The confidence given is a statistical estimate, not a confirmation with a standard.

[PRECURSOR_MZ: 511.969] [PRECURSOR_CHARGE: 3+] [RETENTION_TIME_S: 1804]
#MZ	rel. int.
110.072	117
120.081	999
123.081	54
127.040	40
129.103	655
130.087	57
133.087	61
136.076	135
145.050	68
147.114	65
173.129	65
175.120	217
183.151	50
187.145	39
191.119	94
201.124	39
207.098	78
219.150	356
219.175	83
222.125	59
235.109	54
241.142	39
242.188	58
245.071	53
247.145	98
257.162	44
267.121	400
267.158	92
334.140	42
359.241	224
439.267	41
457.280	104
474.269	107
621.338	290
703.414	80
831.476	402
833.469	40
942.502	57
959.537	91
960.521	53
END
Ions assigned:
immonium F	120.081
internal SL-CO	173.129
y1	175.120
internal SL	201.124
a2	219.150
internal FS	235.109
internal LK	242.188
b2	247.145
internal KQ	257.162
internal FDA	334.140
y3	359.241
b8++	457.280
y4	474.269
y5	621.338
b6	703.414
y7	831.476
y8-NH3	942.502
y8	959.537
Candidate peptides:
1. VFSLKQPLFDAIR [very high]
Formula: C73H116N18O18 | Calculated monoisotopic mass: 1532.8715 Da | Bond coverage: 7 of 12 | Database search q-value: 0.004 | Measured neutral mass: 1532.885 Da | Specificity: one end was not made by the enzyme

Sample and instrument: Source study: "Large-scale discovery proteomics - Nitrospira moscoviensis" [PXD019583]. The material is from Nitrospira moscoviensis. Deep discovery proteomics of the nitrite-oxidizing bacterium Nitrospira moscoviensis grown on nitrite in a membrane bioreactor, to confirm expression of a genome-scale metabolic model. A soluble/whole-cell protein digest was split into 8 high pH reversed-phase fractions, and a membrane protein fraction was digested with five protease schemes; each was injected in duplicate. Protease used: trypsin. Mass spectrometer: Q Exactive.